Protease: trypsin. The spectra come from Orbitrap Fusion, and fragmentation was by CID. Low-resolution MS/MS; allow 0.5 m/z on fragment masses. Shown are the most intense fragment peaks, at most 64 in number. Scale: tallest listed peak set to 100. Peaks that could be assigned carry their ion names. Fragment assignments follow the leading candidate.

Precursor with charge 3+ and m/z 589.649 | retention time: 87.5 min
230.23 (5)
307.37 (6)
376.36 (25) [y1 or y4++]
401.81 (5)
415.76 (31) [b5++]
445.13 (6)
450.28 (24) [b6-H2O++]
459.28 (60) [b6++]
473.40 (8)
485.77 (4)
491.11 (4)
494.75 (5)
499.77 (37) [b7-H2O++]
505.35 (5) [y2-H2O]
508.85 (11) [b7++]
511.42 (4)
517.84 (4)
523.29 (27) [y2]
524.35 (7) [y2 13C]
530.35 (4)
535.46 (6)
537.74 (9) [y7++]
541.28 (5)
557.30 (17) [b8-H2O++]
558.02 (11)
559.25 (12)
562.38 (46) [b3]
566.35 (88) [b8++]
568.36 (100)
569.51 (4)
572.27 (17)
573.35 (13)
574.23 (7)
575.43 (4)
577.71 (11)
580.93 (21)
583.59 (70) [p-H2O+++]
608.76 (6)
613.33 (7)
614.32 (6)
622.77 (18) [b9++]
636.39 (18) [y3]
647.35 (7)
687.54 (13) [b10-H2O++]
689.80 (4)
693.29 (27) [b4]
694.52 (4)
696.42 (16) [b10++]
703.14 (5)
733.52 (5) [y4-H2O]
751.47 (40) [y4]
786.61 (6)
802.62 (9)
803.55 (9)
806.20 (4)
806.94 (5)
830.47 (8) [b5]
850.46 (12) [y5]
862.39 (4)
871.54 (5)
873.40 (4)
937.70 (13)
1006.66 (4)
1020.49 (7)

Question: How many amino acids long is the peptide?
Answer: 11 amino acid residues.

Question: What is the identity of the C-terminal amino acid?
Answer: Lysine, written K.

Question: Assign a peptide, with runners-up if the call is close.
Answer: {"[TMT6plex]-ANFMHSVDLM[Oxidation]K[TMT6plex]": 0.99}

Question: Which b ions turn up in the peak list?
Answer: b3, b4, b5, b6, b7, b8, b9 and b10.

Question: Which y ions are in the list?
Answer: y2, y3, y4, y5 and y7.

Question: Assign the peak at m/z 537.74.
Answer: The ion y7++ accounts for m/z 537.74: the last 7 residues (HSVDLMK), charge 2+.